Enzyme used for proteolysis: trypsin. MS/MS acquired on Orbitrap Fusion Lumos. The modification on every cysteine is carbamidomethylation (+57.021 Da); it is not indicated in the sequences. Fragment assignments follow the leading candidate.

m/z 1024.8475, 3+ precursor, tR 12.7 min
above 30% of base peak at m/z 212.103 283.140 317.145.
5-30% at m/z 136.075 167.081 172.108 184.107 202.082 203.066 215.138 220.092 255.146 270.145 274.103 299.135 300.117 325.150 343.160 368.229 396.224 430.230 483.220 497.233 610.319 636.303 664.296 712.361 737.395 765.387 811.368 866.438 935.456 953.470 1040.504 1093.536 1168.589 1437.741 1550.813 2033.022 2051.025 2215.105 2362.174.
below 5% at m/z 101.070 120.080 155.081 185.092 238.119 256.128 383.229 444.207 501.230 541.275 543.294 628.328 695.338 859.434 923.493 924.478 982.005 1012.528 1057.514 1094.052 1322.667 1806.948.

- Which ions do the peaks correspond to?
  220.092 y2 +NS | 317.145 y3 +P | 430.230 y4 +L | 712.361 y7 +PGQ | 859.434 y8 +F | 1093.536 y10 +AY | 2033.022 y20 | 274.103 b3 +DGT | 444.207 b5 +LG | 628.328 b7 +AL | 765.387 b8 +H | 866.438 b9 +T | 953.470 b10 +S | 1040.504 b11 +S | 1168.589 b12 +K | 1437.741 b15 +PTA | 1550.813 b16 +L | 2051.025 b22 | 202.082 y2-18 | 203.066 y2-17 | 299.135 y3-18 | 300.117 y3-17 | 695.338 y7-17 | 497.233 b6-18 | 610.319 b7-18 | 935.456 b10-18 | 982.005 b21-17^2 | 737.395 a8 | 155.081 PG internal | 167.081 PS-18 internal | 184.107 PN-28 internal | 185.092 PS internal | 212.103 PN internal | 215.138 TL internal | 238.119 PSA-18 internal | 256.128 PSA internal | 270.145 PTA internal | 283.140 PGQ internal | 343.160 PSAS internal | 383.229 PTAL internal | 396.224 PGQL internal | 501.230 PSASSA internal | 101.070 Imm-Q | 120.080 Imm-F | 136.075 Imm-Y

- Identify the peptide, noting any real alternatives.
  DGTLGALHTSSKPTALPSASSAYFPGQLPNS
P(correct): 99%

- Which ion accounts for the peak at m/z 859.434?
  m/z 859.434 is y8: the last 8 residues (FPGQLPNS), charge 1+.

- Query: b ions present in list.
  b3, b5, b7, b8, b9, b10, b11, b12, b15, b16 and b22.